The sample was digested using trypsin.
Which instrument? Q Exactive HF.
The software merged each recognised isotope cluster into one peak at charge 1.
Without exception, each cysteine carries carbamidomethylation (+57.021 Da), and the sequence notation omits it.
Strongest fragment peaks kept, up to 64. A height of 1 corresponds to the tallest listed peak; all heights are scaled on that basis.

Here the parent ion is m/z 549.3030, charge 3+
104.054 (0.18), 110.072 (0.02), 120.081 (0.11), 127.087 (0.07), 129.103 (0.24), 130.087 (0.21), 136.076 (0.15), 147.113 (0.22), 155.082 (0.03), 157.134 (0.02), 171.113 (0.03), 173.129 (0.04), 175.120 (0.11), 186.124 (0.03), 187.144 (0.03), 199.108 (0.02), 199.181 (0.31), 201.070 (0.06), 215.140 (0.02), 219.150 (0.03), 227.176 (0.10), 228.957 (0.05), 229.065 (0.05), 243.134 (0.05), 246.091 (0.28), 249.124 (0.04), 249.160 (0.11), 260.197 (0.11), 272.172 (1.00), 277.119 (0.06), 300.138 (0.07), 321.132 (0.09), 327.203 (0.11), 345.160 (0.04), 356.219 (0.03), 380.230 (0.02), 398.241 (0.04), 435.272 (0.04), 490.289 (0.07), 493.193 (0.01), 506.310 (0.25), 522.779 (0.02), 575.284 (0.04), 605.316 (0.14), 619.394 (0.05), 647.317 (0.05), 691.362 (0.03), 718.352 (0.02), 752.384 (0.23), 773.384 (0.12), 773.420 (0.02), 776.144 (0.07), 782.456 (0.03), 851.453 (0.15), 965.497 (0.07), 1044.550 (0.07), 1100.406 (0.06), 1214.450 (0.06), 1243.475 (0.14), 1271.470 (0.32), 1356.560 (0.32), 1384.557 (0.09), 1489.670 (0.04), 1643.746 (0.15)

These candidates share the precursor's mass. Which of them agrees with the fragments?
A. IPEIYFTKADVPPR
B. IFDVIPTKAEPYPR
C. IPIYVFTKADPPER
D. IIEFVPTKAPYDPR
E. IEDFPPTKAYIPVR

Candidate D, IIEFVPTKAPYDPR.

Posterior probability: 0.99
Identified fragments: 272.172: y2, 199.181: a2, 136.076: imm. Y, 327.203: internal-PTK, 175.120: y1, 120.081: imm. F, 227.176: b2, 1044.550: y9, 647.317: y5, 398.241: internal-PTKA, 356.219: b3, 718.352: y6, 522.779: y9²⁺